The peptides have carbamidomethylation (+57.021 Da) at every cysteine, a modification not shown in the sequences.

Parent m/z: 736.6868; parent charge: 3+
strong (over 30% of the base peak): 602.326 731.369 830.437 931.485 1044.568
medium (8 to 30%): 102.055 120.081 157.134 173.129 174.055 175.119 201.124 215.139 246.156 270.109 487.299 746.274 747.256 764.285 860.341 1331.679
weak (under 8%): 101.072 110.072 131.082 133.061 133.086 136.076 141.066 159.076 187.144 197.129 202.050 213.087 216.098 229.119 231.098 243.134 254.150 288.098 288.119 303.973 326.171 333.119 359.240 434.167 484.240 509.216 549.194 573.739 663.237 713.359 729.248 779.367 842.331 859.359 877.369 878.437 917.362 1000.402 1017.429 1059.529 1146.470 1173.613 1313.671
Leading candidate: W[Dioxidation]NTDNTLGTEITVEDQLAR
Posterior probability: 90%
Theoretical neutral mass: 2207.0342 Da; Precursor mass error: +2.0 ppm; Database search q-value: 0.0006; Protein match: Non-selective voltage-gated ion channel VDAC1 (Vdac1, Q60932); Organism: Mus musculus; Neutral mass: 2207.039 Da; Order taken from the database: W1-N2, G8-T9
Peak labels: 175.119 (y1+) | 246.156 (y2+) | 359.240 (y3+) | 487.299 (y4+) | 602.326 (y5+) | 731.369 (y6+) | 830.437 (y7+) | 931.485 (y8+) | 1044.568 (y9+) | 1173.613 (y10+) | 1331.679 (y12+) | 333.119 (b2+) | 434.167 (b3+) | 549.194 (b4+) | 663.237 (b5+) | 764.285 (b6+) | 877.369 (b7+) | 713.359 (y6-H2O+) | 1313.671 (y12-H2O+) | 746.274 (b6-H2O+) | 747.256 (b6-NH3+) | 859.359 (b7-H2O+) | 860.341 (b7-NH3+) | 917.362 (b8-NH3+) | 1017.429 (b9-H2O+) | 1146.470 (b10-H2O+) | 131.082 (GT-CO internal) | 141.066 (GT-H2O internal) | 159.076 (GT internal) | 173.129 (TV-CO internal) | 187.144 (TL-CO internal) | 197.129 (TL-H2O internal) | 201.124 (TV internal) | 213.087 (TE-H2O internal) | 215.139 (TL internal) | 216.098 (NT internal) | 229.119 (VE internal) | 231.098 (TE internal) | 243.134 (EI internal) | 270.109 (GTE-H2O internal) | 288.119 (GTE internal) | 101.072 (Q immonium) | 102.055 (E immonium)

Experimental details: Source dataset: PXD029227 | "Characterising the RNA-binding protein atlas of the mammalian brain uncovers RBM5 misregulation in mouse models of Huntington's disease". The material is from Mus musculus. Sample details: material: brain hemisphere dissociated cells; genotype: wild type (R6/2 littermate); treatment: not cross-linked; extract: oligo(dT) pull-down of RNA-bound peptides; method: Q Exactive HF, C18 nanoLC, DDA. The sample was digested using trypsin. Fragmentation method: HCD.